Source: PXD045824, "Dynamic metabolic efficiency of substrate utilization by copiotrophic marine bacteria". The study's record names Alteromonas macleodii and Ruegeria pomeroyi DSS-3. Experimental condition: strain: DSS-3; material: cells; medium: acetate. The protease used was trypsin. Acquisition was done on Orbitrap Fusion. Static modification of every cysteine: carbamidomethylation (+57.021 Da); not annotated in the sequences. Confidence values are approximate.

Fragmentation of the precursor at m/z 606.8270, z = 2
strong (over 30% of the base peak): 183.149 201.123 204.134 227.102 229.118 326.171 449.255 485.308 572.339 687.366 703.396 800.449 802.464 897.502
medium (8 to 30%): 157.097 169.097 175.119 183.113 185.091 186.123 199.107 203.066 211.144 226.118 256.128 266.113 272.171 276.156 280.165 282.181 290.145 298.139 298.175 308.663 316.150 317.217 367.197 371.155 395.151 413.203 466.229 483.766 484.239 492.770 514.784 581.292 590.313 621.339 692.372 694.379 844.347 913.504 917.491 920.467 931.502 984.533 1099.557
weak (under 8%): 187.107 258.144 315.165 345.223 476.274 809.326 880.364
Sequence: LDSPLDSPAIGK
Reliability: 0.99
Alternative assignments: none close
Modified residues: none
Monoisotopic mass: 1211.6398 Da
Precursor error: -0.3 ppm
Neutral mass: 1211.639 Da
Order taken from the database: P8-A9, G11-K12
Ions assigned: 157.097 = int(SP-CO) | 169.097 = int(PA) | 183.149 = int(PL-CO) | 185.091 = int(SP) | 186.123 = y2-H2O | 187.107 = y2-NH3 | 201.123 = a2 | 203.066 = int(DS) | 204.134 = y2 | 211.144 = int(PL) | 229.118 = b2 | 256.128 = int(SPA) | 280.165 = int(SPL-H2O) | 282.181 = int(PAI) | 298.139 = b3-H2O | 298.175 = int(SPL) | 316.150 = b3 | 317.217 = y3 | 326.171 = int(PLD) | 371.155 = int(DSPA) | 413.203 = b4 | 449.255 = y9(2+) | 483.766 = y10-H2O(2+) | 485.308 = y5 | 492.770 = y10(2+) | 572.339 = y6 | 581.292 = int(PLDSPA) | 687.366 = y7 | 800.449 = y8 | 897.502 = y9 | 984.533 = y10 | 1099.557 = y11